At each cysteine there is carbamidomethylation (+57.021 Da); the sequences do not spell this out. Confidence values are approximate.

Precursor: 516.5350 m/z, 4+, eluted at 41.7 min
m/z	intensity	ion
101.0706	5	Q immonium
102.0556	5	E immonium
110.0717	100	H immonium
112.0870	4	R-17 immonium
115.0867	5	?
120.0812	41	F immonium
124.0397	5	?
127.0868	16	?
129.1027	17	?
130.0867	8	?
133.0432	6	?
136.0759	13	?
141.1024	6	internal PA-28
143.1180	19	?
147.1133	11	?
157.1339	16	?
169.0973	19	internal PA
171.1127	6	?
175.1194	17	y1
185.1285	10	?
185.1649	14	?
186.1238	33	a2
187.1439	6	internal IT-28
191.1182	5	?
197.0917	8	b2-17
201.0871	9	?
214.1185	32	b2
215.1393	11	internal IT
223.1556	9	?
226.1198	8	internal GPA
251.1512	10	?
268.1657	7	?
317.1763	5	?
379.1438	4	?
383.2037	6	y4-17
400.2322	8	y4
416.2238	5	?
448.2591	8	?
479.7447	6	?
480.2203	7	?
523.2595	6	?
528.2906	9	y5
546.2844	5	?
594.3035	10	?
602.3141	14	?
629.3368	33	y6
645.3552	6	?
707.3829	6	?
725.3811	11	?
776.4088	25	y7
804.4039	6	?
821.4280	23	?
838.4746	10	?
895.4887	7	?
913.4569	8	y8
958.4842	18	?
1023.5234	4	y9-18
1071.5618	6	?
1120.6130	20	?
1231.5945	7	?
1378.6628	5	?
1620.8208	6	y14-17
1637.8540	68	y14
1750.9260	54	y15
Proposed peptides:
1. VNVITLRPEQHFTQGPAR: 99%
PTMs: none; Elemental formula: C91H147N29O26; Mass error: +1.8 ppm; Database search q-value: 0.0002; From protein: DNA topoisomerase 1 (topA, S6A1D6); Position in protein: 464-481; Measured neutral mass: 2062.111 Da; Residues the ladder does not order: V1-N2, T5-Q10, G15-A17

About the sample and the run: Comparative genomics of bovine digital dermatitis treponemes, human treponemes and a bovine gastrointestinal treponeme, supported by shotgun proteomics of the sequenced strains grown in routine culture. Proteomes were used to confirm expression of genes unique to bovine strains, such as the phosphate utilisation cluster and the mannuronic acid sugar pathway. Conditions of this sample: organism: Treponema pedis; material: cell pellet. The peptides result from digestion with trypsin. MS instrument: Q Exactive.